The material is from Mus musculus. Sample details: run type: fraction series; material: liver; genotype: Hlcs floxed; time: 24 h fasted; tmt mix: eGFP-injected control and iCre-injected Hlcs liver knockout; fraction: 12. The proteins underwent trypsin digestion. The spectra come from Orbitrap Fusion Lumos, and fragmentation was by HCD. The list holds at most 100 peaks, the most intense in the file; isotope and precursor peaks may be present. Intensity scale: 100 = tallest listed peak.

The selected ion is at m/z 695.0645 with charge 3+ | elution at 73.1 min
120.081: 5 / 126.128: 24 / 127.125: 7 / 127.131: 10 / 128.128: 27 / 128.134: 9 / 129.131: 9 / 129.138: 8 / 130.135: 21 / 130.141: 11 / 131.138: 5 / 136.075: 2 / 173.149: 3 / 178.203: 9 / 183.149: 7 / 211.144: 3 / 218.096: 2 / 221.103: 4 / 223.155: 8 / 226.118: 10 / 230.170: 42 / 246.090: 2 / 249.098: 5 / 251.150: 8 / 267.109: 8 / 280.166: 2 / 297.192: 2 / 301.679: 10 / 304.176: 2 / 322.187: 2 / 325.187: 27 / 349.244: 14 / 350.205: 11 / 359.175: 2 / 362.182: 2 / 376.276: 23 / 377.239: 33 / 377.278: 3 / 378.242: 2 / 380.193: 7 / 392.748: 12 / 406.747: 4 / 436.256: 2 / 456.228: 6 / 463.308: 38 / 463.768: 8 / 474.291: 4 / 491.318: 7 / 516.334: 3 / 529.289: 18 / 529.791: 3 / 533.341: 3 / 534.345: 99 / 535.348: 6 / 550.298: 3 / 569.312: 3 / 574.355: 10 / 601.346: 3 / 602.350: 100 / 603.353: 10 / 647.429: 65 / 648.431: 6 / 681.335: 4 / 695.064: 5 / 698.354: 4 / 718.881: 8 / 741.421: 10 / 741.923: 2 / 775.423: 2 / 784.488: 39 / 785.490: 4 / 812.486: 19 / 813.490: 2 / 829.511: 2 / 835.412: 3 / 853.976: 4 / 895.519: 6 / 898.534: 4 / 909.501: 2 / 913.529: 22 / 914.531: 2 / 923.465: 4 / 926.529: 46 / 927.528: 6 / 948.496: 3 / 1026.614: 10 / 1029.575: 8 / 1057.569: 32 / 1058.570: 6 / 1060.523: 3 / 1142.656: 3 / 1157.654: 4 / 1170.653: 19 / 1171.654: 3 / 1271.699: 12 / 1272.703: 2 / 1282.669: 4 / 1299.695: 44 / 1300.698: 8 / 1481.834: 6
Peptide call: [TMT6plex]-FPQPLNMLEHLASK[TMT6plex] (prob. 99%)
Monoisotopic mass: 2082.1702 Da
Mass error: +0.7 ppm
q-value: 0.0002
Observed mass: 2082.172 Da
Explained peaks: y(1) 376.276, y(2) 463.308, y(3) 534.345, y(4) 647.429, y(5) 784.488, y(5)++ 392.748, y(6) 913.529, y(7) 1026.614, y(8) 1157.654, y(9) 1271.699, y(11) 1481.834, y(11)++ 741.421, y(13)++ 853.976, b(1) 377.239, b(2) 474.291, b(3) 602.350, b(5) 812.486, b(6) 926.529, b(7) 1057.569, b(8) 1170.653, b(9) 1299.695, b(10)++ 718.881, b(11)++ 775.423, y(2)-H2O++ 223.155, y(3)-H2O 516.334, y(6)-H2O 895.519, b(6)-NH3 909.501, b(9)-NH3 1282.669, a(1) 349.244, a(3) 574.355, a(6) 898.534, a(7) 1029.575, a(8) 1142.656, prec+++ 695.064, int(PL-CO) 183.149, int(PL) 211.144, int(NM-CO) 218.096, int(PQ) 226.118, int(NM) 246.090, int(EH-H2O) 249.098, int(HL) 251.150, int(EH) 267.109, int(HLA) 322.187, int(PLN) 325.187, int(LNM) 359.175, int(LEH-H2O) 362.182, int(LEH) 380.193, int(PQPL) 436.256, int(PLNM) 456.228, int(PQPLN) 550.298, int(PLNML) 569.312, int(PQPLNM) 681.335, int(PLNMLE) 698.354, immonium F 120.081, tag ion 230.170, tag reporter 126.128, tag reporter 127.125, tag reporter 127.131, tag reporter 128.128, tag reporter 128.134, tag reporter 129.131, tag reporter 129.138, tag reporter 130.135, tag reporter 130.141, tag reporter 131.138, y(1) isotope 377.278, b(1) isotope 378.242, y(3) isotope 535.348, b(3) isotope 603.353, y(4) isotope 648.431, y(11)++ isotope 741.923, y(5) isotope 785.490, b(5) isotope 813.490, y(6) isotope 914.531, b(6) isotope 927.528, b(7) isotope 1058.570, b(8) isotope 1171.654, y(9) isotope 1272.703, b(9) isotope 1300.698